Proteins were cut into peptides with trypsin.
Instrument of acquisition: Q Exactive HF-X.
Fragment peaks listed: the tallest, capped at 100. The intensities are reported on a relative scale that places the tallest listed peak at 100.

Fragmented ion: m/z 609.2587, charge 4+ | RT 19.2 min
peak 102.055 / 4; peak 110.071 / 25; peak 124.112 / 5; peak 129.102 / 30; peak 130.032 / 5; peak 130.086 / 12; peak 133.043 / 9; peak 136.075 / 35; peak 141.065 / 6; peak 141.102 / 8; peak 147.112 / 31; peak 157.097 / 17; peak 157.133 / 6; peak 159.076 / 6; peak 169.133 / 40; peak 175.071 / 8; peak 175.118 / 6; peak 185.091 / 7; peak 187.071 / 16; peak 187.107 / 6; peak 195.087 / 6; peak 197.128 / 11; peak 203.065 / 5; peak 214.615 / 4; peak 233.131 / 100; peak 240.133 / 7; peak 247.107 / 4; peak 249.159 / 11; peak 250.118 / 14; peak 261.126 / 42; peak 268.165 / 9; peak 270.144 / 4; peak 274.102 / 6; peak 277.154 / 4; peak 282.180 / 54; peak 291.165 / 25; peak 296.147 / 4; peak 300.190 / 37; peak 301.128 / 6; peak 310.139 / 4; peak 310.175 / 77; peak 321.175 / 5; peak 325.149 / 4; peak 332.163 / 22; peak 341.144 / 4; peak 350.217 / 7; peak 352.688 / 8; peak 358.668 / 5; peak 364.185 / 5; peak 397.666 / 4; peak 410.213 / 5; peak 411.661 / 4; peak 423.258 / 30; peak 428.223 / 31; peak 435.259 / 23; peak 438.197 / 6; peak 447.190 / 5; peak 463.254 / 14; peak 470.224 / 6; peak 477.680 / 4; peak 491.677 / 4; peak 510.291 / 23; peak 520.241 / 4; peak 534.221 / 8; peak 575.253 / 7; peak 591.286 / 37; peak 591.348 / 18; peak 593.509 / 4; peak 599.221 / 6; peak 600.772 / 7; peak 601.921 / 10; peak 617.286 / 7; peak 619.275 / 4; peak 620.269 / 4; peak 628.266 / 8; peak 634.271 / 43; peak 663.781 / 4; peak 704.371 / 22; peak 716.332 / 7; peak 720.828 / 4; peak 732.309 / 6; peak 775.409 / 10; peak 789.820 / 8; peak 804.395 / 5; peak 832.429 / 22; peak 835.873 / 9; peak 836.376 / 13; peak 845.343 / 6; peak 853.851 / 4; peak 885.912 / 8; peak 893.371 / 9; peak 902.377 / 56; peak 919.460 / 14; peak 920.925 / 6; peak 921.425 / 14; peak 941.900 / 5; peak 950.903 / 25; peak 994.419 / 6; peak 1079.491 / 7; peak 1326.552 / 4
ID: M(+15.99)LADSPPQDHSC(+57.02)C(+57.02)SGALYHGSK (99%)
Calculated mass: 2433.0148 Da
Matched intensity: 61%
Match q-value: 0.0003
Precursor neutral mass: 2433.006 Da
Ion assignments: [(147.112, "y1+"), (291.165, "y3+"), (428.223, "y4+"), (214.615, "y4++"), (591.286, "y5+"), (296.147, "y5++"), (704.371, "y6+"), (352.688, "y6++"), (775.409, "y7+"), (832.429, "y8+"), (919.460, "y9+"), (1079.491, "y10+"), (620.269, "y11++"), (1326.552, "y12+"), (663.781, "y12++"), (732.309, "y13++"), (789.820, "y14++"), (853.851, "y15++"), (902.377, "y16++"), (601.921, "y16+++"), (950.903, "y17++"), (634.271, "y17+++"), (994.419, "y18++"), (261.126, "b2+"), (332.163, "b3+"), (447.190, "b4+"), (534.221, "b5+"), (129.102, "y1-H2O+"), (130.086, "y1-NH3+"), (410.213, "y4-H2O+"), (845.343, "y15-NH3++"), (893.371, "y16-H2O++"), (941.900, "y17-H2O++"), (197.128, "b2-CH4SO+"), (268.165, "b3-CH4SO+"), (470.224, "b5-CH4SO+"), (233.131, "a2+"), (157.097, "internal SP-CO"), (159.076, "internal AD-CO"), (175.071, "internal DS-CO"), (185.091, "internal SP"), (187.071, "internal AD"), (195.087, "internal HG"), (203.065, "internal DS"), (249.159, "internal LY-CO"), (274.102, "internal ADS"), (277.154, "internal LY"), (301.128, "internal YH"), (341.144, "internal PQD"), (438.197, "internal PPQD"), (575.253, "internal PPQDH"), (110.071, "H immonium"), (133.043, "C(cam) immonium"), (136.075, "Y immonium")]